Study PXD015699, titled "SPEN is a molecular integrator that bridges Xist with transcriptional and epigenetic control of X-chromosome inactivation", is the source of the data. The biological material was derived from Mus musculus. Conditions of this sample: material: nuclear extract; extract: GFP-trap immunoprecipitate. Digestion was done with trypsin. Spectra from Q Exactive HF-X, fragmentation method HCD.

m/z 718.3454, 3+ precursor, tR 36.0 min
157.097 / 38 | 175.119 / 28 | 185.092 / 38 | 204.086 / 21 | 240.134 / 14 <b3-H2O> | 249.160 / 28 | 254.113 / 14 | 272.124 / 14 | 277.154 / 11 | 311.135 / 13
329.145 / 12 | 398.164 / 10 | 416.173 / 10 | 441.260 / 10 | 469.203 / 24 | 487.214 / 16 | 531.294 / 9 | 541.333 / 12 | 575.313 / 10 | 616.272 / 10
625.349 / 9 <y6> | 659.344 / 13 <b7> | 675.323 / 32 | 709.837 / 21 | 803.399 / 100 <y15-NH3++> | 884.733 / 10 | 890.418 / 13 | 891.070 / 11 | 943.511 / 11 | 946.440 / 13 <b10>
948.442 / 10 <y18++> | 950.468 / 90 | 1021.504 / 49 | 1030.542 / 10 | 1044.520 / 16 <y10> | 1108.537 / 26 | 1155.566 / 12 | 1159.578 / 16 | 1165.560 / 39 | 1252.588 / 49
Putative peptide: GSLASDKDTAYGSFQNGHGIK
ID confidence: fairly confident, 90%
Modified residues: none; Elemental formula: C92H141N27O33; Calculated monoisotopic mass: 2152.0185 Da; Share of listed intensity explained: 20%; Taxon: Mus musculus; Neutral mass: 2152.014 Da
Apparently also in the isolation window: SPSGSAFGSQENLR [z=2] - 175.119 -> y1 | 185.092 -> b2 | 272.124 -> b3 | 329.145 -> b4 | 487.214 -> b6 | 950.468 -> y8 | 1021.504 -> y9 | 1108.537 -> y10 | 1165.560 -> y11 | 1252.588 -> y12